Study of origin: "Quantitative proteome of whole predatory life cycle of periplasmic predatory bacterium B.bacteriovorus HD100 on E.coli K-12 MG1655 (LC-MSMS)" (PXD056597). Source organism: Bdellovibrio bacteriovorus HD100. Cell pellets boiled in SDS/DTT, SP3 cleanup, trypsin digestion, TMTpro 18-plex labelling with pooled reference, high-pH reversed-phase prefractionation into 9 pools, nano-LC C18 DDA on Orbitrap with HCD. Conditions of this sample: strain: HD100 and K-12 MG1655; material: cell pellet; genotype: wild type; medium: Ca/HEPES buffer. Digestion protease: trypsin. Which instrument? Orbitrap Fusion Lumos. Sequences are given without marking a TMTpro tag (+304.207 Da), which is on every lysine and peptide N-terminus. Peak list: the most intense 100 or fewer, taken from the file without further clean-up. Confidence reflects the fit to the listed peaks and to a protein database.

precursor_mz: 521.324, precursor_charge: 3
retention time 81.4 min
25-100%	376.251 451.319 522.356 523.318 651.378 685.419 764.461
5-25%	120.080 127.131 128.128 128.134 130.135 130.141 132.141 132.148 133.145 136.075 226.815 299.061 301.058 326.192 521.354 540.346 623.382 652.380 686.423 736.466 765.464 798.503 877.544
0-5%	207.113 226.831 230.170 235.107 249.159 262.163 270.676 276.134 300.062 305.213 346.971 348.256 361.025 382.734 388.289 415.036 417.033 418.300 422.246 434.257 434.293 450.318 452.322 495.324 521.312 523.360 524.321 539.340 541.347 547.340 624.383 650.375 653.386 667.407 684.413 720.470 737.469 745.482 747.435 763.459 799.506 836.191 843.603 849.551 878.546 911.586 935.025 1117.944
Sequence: AFQILYAK - firm
Modifications: only the fixed ones
Chemical formula: C63[13C]14H122N12[15N]4O17
Calculated mass: 1560.9525 Da
Matched intensity: 75%
Bonds covered: 6 of 7
Species: Bdellovibrio bacteriovorus
Neutral mass: 1560.950 Da
Order taken from the database: Y6-A7
Annotated peaks:
m/z 120.080: imm. F
m/z 127.131: tag reporter
m/z 128.128: tag reporter
m/z 128.134: tag reporter
m/z 130.135: tag reporter
m/z 130.141: tag reporter
m/z 132.141: tag reporter
m/z 132.148: tag reporter
m/z 133.145: tag reporter
m/z 136.075: imm. Y
m/z 207.113: internal YA-CO
m/z 235.107: internal YA
m/z 276.134: internal FQ
m/z 305.213: tag ion
m/z 348.256: a1
m/z 376.251: b1
m/z 434.293: y1-NH3
m/z 451.319: y1
m/z 452.322: y1 isotope
m/z 495.324: a2
m/z 523.318: b2
m/z 524.321: b2 isotope
m/z 623.382: a3
m/z 624.383: a3 isotope
m/z 651.378: b3
m/z 652.380: b3 isotope
m/z 653.386: b3 2nd isotope
m/z 667.407: y3-H2O
m/z 685.419: y3
m/z 686.423: y3 isotope
m/z 736.466: a4
m/z 737.469: a4 isotope
m/z 747.435: b4-NH3
m/z 764.461: b4
m/z 765.464: b4 isotope
m/z 798.503: y4
m/z 799.506: y4 isotope
m/z 849.551: a5
m/z 877.544: b5
m/z 878.546: b5 isotope
m/z 911.586: y5